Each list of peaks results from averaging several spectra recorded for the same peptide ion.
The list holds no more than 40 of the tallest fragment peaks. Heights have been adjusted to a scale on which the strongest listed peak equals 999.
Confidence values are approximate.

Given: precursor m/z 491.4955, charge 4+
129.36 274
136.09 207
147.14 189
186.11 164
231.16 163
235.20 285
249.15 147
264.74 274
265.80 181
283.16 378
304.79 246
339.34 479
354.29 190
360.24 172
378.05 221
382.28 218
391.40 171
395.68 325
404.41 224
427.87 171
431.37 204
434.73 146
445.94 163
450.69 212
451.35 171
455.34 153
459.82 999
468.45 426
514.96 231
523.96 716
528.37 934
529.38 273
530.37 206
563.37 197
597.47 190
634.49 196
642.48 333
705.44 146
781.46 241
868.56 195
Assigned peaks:
147.14: y1 +K
360.24: y3 +NV
431.37: y4 +A
528.37: y5 +P
264.74: y5++
642.48: y6 +N
235.20: b2 +HP
339.34: b6++
395.68: b7++ +L
597.47: b10++ +QQF
514.96: b9-H2O++ or y9-NH3++
529.38: y5 isotope
Match: HPSAHM[+15.9949]LQQFQNPANVK 99%
Molecular formula: C85H131N27O25S
Monoisotopic mass: 1961.9530 Da
Intensity explained: 35%
Stretches of unproven order: H1-P2, S3-M6, Q8-F10, N15-V16

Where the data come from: The sample was obtained from Zea mays. Fragmentation used: HCD. Fragment m/z values are accurate only to about 0.5.